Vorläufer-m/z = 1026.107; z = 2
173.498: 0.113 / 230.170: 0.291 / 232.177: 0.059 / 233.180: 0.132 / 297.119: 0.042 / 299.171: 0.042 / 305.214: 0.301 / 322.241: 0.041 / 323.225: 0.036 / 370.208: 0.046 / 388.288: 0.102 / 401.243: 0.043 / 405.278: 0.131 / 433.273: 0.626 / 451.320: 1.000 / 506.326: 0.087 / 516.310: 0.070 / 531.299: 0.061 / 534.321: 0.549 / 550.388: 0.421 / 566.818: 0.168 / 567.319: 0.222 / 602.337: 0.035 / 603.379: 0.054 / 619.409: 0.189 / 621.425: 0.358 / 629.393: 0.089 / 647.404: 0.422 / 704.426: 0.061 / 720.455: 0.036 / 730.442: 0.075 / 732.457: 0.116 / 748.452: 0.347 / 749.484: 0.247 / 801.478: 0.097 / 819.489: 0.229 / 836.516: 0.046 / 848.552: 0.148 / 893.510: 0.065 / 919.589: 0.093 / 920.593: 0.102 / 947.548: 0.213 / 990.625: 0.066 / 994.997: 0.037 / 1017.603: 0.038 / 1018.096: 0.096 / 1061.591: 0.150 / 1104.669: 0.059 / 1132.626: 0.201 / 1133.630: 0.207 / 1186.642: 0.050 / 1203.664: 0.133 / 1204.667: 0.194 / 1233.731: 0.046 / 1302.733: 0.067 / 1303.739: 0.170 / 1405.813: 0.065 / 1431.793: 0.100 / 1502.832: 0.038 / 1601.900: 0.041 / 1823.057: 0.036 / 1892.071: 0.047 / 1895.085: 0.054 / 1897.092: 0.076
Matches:
1) [TMTpro]-QTITAQNAAVQAVK[TMTpro] - 99%
PTMs: a TMTpro tag on the N-terminus and a TMTpro tag on K14 | Molecular formula: C77[13C]14H157N21[15N]4O27 | Bond coverage: 13 of 13 | Protein's organism: Rattus norvegicus | Order not shown by the fragments: none
Peak assignments:
451.320  y1
433.273  b1
534.321  b2
647.404  b3
550.388  y2
621.425  y3
748.452  b4
305.214  intact tag
749.484  y4
819.489  b5
947.548  b6
1133.630  b8 13C
1132.626  b8
1204.667  b9 13C
619.409  a3
1061.591  b7
848.552  y5
1203.664  b9
405.278  a1
732.457  y4-NH3
920.593  y6 13C
801.478  b5-H2O
919.589  y6
629.393  b3-H2O
506.326  a2
730.442  b4-H2O
516.310  b2-H2O
1302.733  b10
990.625  y7
1104.669  y8
1186.642  b9-NH3
370.208  int(AAVQ)
299.171  int(AVQ)
1017.603  p-NH3++
720.455  a4

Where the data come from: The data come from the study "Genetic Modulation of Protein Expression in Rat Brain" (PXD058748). Origin (species): Rattus norvegicus. Sample conditions: material: whole brain. Protease used: trypsin. Which instrument and fragmentation? Orbitrap Fusion and HCD.